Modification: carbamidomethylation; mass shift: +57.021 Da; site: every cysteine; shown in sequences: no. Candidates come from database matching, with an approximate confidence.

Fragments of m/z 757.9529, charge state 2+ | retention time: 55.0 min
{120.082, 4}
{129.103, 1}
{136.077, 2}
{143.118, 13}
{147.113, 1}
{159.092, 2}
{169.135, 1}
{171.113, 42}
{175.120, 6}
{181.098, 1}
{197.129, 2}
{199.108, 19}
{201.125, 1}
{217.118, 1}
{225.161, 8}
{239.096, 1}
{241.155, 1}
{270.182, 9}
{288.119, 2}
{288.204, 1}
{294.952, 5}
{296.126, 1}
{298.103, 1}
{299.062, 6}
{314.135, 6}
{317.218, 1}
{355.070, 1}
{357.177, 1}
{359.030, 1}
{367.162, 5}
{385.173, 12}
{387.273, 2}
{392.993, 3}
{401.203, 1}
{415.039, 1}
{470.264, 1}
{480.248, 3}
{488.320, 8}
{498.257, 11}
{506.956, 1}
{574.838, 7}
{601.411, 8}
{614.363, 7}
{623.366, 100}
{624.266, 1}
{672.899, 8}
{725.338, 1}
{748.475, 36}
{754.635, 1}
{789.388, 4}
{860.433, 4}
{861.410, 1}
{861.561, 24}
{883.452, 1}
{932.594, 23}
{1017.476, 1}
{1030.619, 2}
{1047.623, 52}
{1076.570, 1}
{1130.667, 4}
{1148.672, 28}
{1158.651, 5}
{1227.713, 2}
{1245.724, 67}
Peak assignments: 175.120 (y1); 288.204 (y2); 387.273 (y3); 488.320 (y4); 601.411 (y5); 748.475 (y6); 861.561 (y7); 932.594 (y8); 1047.623 (y9); 1148.672 (y10); 574.838 (y10 2+); 1245.724 (y11); 623.366 (y11 2+); 672.899 (y12 2+); 171.113 (b2); 270.182 (b3); 1227.713 (b12); 1130.667 (y10-H2O); 614.363 (y11-H2O 2+); 143.118 (a2); 169.135 (int(VP-CO)); 181.098 (int(PT-H2O)); 197.129 (int(VP)); 199.108 (int(PT)); 201.125 (int(TV)); 288.119 (int(TN[Deamidated]A)); 296.126 (int(PTN[Deamidated]-H2O)); 314.135 (int(PTN[Deamidated])); 385.173 (int(PTN[Deamidated]A)); 401.203 (int(TN[Deamidated]AI)); 498.257 (int(PTN[Deamidated]AI)); 120.082 (immonium F)
Match: GLVPTN[Deamidated]AIFITVLR
Estimated confidence: almost certain
Calculated monoisotopic mass: 1513.8868 Da
Share of listed intensity explained: 87%
Backbone bonds with an ion: 12 of 13
Protein's organism: Homo sapiens
Precursor neutral mass: 1513.891 Da
Residues the ladder does not order: G1-L2

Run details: The origin of the sample is Homo sapiens. For digestion, trypsin was used. Fragmentation | HCD.